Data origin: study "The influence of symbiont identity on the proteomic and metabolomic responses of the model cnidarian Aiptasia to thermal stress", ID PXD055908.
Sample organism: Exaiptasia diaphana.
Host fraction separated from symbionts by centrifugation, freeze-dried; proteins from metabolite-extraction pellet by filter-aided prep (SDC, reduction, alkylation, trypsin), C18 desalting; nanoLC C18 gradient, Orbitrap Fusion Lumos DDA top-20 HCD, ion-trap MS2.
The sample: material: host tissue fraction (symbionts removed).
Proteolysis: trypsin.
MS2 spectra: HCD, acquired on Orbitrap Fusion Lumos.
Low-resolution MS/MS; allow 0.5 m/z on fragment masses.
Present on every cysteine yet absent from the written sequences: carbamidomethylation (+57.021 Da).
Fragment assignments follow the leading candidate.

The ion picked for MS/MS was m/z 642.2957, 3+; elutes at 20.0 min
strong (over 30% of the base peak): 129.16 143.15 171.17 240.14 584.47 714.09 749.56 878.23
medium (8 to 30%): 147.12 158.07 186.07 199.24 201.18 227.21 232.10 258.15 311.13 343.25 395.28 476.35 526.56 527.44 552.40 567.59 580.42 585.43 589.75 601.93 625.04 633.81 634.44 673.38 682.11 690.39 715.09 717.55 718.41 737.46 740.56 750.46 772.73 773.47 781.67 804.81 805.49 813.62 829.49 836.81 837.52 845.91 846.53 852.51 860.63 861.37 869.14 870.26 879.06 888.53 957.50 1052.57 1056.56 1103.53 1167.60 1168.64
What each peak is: y1-18 at 129.16 | a2 at 143.15 | y1 at 147.12 | b2 at 171.17 | y3 at 395.28 | y8(2+) or y12(3+) at 476.35 | y10(2+) at 584.47 | y11(2+) at 633.81 | y12(2+) at 714.09 | y6 at 737.46 | y13(2+) at 749.56 | y14(2+) at 813.62 | y7 at 852.51 | y15(2+) at 878.23 | y9 at 1052.57 | y10 at 1167.60 | y10 iso1 at 1168.64
Rank 1: AVEQACVDTVDRGEM[+15.9949]TK (confidence 99%)
Chemical formula: C76H129N23O31S2 | Calculated monoisotopic mass: 1923.8666 Da | Explained intensity: 43% | Taxon: Exaiptasia diaphana | Stretches of unproven order: A1-V2, T9-V10, R12-E14, M15-T16